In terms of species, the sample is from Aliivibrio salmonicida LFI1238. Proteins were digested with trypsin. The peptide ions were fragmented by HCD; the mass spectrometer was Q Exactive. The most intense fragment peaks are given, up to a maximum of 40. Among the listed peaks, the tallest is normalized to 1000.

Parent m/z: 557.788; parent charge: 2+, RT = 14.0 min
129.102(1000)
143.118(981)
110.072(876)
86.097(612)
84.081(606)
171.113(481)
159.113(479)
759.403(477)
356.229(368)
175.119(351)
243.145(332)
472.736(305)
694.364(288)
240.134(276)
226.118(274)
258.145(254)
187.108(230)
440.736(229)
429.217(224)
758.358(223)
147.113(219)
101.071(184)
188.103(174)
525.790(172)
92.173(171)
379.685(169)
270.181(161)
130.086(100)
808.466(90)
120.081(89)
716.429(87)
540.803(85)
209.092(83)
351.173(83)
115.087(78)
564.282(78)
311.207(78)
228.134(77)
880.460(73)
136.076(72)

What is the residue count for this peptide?
10 residues.

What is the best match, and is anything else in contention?
AVSVGHEM[Oxidation]LR
Match probability: 99%

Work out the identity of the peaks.
86.10 → Imm-L/I
110.07 → Imm-H
143.12 → a2
159.11 → int VS-CO
171.11 → b2
175.12 → y1
187.11 → int VS
240.13 → b3-H2O
258.15 → b3
351.17 → y5²⁺
379.69 → y6²⁺
429.22 → y7²⁺
440.74 → y8-CH4SO²⁺
472.74 → y8²⁺
525.79 → precursor-CH4SO²⁺
564.28 → y4
694.36 → y6-CH4SO
758.36 → y6
880.46 → y8-CH4SO

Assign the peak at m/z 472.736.
m/z: 472.736 | Ion: y8²⁺ | Description: the last 8 residues (SVGHEMLR), charge 2+

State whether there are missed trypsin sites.
None were missed.